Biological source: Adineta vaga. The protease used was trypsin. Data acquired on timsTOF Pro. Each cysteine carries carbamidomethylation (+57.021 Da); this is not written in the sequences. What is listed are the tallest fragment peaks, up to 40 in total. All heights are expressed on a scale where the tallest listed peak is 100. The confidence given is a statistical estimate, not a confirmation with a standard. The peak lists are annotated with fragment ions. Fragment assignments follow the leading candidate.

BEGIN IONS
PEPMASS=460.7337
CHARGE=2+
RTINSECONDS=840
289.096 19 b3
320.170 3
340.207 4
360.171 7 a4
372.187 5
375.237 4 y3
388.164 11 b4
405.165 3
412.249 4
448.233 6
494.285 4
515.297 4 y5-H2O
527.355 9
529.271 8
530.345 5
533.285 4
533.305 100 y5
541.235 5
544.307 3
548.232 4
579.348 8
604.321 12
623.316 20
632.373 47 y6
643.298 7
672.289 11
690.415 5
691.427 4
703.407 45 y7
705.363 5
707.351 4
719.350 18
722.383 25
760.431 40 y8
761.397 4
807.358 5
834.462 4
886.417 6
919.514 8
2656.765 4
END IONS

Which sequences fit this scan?
CGAVASLSR
Est. probability: 99%

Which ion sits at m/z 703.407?
For m/z 703.407, the assignment is y7: the last 7 residues (AVASLSR), charge 1+.

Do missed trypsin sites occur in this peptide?
None.

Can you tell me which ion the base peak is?
That peak, m/z 533.305, is y5: the last 5 residues (ASLSR), charge 1+.